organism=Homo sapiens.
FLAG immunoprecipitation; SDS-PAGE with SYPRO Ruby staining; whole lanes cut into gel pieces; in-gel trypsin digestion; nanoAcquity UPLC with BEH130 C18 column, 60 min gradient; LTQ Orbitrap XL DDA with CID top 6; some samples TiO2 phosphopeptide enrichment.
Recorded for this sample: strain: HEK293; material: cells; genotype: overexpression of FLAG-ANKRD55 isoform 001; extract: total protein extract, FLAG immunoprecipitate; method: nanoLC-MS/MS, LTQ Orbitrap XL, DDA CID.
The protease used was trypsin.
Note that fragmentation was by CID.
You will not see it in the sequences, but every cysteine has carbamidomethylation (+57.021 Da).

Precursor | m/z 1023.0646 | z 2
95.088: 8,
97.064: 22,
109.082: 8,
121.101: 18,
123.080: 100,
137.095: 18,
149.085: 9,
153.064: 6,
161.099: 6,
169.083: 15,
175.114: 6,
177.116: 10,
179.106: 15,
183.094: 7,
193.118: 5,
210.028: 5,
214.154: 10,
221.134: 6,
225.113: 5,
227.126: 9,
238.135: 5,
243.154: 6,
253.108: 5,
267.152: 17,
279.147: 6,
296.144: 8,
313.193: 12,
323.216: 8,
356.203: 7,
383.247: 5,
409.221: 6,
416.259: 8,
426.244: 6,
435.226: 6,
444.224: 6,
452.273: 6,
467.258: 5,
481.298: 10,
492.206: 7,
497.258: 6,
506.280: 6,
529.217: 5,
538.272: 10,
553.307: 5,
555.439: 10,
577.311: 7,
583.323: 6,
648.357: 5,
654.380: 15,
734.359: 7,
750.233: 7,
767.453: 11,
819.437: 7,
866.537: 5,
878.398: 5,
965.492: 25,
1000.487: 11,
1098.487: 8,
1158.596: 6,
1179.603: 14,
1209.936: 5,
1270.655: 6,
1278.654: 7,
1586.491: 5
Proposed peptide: QLALEVIVTLSETAAAM(ox)LR
Match confidence: fairly high
Theoretical neutral mass: 2044.1238 Da
Precursor mass error: -4.5 ppm
Intensity explained: 15%
Bond coverage: 7 of 18
Taxon: Homo sapiens
Measured neutral mass: 2044.115 Da
Residues whose order the peaks leave open: Q1-A3, L4-V6, T9-T13, A16-R19
Annotated peaks: 214.154 a2, 313.193 b3, 506.280 y4, 577.311 y5, 648.357 y6, 654.380 b6, 767.453 b7, 866.537 b8, 1179.603 y11, 1278.654 y12